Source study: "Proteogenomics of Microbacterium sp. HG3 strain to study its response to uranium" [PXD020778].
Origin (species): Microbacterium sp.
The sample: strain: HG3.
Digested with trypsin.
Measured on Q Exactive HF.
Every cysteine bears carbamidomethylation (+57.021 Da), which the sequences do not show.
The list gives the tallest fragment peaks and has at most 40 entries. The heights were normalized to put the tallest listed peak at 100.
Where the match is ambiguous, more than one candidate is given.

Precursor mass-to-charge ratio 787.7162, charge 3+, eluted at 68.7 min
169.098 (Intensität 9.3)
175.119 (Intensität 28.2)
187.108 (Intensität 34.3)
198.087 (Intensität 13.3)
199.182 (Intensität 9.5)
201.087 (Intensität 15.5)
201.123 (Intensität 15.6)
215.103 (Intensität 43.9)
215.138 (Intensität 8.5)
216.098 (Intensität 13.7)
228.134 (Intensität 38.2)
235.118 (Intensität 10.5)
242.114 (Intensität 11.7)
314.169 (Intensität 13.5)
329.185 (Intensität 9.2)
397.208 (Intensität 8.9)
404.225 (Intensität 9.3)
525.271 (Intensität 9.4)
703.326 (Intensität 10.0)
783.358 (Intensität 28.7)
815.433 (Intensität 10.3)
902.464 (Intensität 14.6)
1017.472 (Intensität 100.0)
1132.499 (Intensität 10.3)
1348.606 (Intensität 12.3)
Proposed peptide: VDVQSIITSASQDPHSYEASAR (0.90)
Elemental formula: C99H157N29O38
Precursor error: +1.0 ppm
Observed mass: 2360.127 Da
Residues whose order the peaks leave open: V1-D2, Q4-Q12, P14-H15, S16-E18, A19-A21
Interpreted peaks:
y1: 175.119
y4: 404.225
y7: 783.358
y9: 1017.472
y10: 1132.499
b2: 215.103
b3: 314.169
a2: 187.108
int QS-H2O: 198.087
int EA: 201.087
int SI: 201.123
int IT: 215.138
int QS: 216.098
int VQ: 228.134
int PH: 235.118